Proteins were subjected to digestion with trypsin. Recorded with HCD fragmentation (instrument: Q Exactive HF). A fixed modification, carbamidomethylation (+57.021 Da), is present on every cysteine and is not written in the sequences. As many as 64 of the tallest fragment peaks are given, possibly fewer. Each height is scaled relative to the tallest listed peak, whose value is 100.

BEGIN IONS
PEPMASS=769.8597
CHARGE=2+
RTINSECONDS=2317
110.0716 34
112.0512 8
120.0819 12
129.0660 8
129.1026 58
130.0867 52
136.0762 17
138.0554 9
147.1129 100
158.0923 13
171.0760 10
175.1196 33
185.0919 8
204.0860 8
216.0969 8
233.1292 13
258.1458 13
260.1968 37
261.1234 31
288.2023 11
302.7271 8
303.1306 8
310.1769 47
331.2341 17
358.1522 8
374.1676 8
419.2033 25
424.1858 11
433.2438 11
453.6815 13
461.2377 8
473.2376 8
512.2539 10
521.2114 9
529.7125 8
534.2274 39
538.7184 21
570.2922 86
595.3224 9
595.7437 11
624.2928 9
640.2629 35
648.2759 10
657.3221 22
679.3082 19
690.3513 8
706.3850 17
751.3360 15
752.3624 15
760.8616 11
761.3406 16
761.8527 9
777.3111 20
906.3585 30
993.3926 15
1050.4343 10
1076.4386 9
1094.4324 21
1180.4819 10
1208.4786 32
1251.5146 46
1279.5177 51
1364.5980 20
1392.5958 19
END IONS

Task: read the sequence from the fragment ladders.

Precursor (2+) at m/z 769.8597: neutral mass 1537.705 Da.

y series read C-terminus first; origin at water plus a proton (19.018):
y1 147.1129: +128.0951 = K
y2 260.1968: +113.0839 = L/I
y3 331.2341: +71.0373 = A
Last y -> MH+ (whole peptide): 1207.48 = residues left unassigned

Reading the b ions from the N-terminus, with a proton (1.007) as the start:
b? 419.2033: +418.1960 = residues left unassigned
b? 534.2274: +115.0241 = D
b? 648.2759: +114.0485 = N
b? 777.3111: +129.0352 = E
b? 906.3585: +129.0474 = E
b? 993.3926: +87.0341 = S
b? 1094.4324: +101.0398 = T
b? 1208.4786: +114.0462 = N
b? 1279.5177: +71.0391 = A
b? 1392.5958: +113.0781 = L/I
How far from the last b ion to MH+ minus water? 128.11 = K

Sequence with mass gaps: [gap 418.1960]DNEESTNALK. I and L are not distinguished.

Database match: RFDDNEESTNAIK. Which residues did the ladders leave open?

RFD accounts for the 418.1960 gap (calc. 418.196).
The whole peptide comes to 1537.701 Da, against 1537.705 measured.

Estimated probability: 99%
Identified fragments: {"y1": 147.1129, "y2": 260.1968, "y3": 331.2341, "b3": 419.2033, "b4": 534.2274, "b5": 648.2759, "b6": 777.3111, "b7": 906.3585, "b7(2+)": 453.6815, "b8": 993.3926, "b9": 1094.4324, "b10": 1208.4786, "b11": 1279.5177, "b11(2+)": 640.2629, "b12": 1392.5958, "y1-H2O": 129.1026, "y1-NH3": 130.0867, "y12-H2O": 1364.5980, "b9-H2O": 1076.4386, "b9-H2O(2+)": 538.7184, "b10-H2O(2+)": 595.7437, "a10": 1180.4819, "a11": 1251.5146, "precursor-NH3(2+)": 761.3406, "int. TN": 216.0969, "int. STN": 303.1306, "int. STNA": 374.1676, "F immonium": 120.0819}